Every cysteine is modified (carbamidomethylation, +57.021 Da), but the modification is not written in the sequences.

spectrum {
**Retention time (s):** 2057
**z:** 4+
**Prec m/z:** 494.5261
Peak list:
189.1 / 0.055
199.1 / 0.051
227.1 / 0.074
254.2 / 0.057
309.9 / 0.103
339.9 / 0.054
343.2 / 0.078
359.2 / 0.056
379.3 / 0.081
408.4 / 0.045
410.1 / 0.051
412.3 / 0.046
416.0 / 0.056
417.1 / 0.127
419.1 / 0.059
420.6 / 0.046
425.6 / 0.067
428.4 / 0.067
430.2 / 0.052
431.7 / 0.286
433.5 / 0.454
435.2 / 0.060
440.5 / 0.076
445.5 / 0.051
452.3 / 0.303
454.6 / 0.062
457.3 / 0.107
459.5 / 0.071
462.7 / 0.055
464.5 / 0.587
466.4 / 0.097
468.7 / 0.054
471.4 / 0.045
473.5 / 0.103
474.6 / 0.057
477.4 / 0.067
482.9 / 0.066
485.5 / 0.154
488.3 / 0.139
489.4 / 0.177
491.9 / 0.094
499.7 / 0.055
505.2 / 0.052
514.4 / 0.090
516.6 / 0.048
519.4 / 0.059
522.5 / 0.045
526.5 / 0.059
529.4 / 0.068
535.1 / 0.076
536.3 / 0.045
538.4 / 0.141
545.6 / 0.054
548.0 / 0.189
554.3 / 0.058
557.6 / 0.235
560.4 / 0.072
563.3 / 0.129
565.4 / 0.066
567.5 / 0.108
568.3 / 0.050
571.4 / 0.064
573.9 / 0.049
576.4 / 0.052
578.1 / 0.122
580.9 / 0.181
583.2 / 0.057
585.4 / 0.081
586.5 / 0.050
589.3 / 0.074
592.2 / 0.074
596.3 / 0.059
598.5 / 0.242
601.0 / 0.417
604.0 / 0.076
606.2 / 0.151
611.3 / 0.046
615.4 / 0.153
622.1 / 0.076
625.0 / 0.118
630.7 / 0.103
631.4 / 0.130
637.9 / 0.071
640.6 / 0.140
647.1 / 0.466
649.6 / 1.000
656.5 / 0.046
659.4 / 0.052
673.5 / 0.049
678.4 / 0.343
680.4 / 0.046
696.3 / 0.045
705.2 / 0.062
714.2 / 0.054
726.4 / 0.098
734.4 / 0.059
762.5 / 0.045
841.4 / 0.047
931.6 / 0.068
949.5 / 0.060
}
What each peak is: 560.4 (y5); 464.5 (y9^2); 309.9 (y9^3); 557.6 (y11^2); 601.0 (y12^2); 649.6 (y13^2); 433.5 (y13^3); 254.2 (b2); 452.3 (b4); 678.4 (b6); 431.7 (b8^2); 949.5 (b9); 630.7 (b13^2); 466.4 (b9-H2O^2)
Proposed peptides:
* RPPTPEPSSVPGGRKASVR (0.99)
Chemical formula: C84H143N29O26 | Error: -0.3 ppm | Explained intensity: 37% | Cleavages seen: 9 of 18 | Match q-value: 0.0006 | From protein: Apical junction component 1 homolog (AJM1, A0ABM5F5M3) | Protein positions: 90-108 | Taxon: Pogona vitticeps | Order not fixed by the main ion series: R1-P2, P3-T4, P5-E6, P11-G13, K15-R19

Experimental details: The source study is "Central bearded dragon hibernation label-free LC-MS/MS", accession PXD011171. The biological source of the sample is Pogona vitticeps. Peptides were produced with trypsin as the protease. Instrument of acquisition: Orbitrap Fusion Lumos. Fragment m/z values are accurate only to about 0.5.